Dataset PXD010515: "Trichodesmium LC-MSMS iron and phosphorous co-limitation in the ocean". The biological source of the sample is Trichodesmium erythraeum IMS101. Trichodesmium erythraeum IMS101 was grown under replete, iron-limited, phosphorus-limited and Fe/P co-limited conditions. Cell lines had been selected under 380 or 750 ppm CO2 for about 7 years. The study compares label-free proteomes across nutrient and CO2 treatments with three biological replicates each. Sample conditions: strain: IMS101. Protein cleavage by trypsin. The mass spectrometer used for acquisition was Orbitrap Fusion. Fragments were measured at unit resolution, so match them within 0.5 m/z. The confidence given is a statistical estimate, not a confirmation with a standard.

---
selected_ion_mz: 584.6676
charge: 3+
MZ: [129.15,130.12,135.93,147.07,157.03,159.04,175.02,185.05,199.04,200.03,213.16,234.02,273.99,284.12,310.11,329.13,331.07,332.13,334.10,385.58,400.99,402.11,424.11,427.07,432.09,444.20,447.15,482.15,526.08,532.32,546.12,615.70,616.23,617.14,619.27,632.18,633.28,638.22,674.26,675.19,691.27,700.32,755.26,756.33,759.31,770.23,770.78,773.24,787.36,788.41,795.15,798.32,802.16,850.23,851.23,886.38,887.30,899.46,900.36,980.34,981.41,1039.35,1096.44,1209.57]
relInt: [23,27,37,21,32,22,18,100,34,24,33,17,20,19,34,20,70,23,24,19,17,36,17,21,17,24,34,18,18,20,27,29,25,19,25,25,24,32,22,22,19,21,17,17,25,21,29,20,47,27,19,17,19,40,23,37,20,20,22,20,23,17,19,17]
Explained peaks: 147.07 is y1; 234.02 is y2; 331.07 is y3; 402.11 is y4; 632.18 is y6; 980.34 is y9; 615.70 is y11^2; 770.78 is y14^2; 213.16 is b2; 185.05 is a2; 135.93 is Y immonium
First choice: VILPVHLYGQMVAPSK [almost certain, 99%]
Chemical formula: C82H134N20O20S | Precursor mass error: +0.3 ppm | Intensity explained: 25% | Bonds covered: 8 of 15 | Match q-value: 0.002 | Protein match: DegT/DnrJ/EryC1/StrS aminotransferase (Tery_2694, Q111E1) | Location: 129-144 | Protein's organism: Trichodesmium erythraeum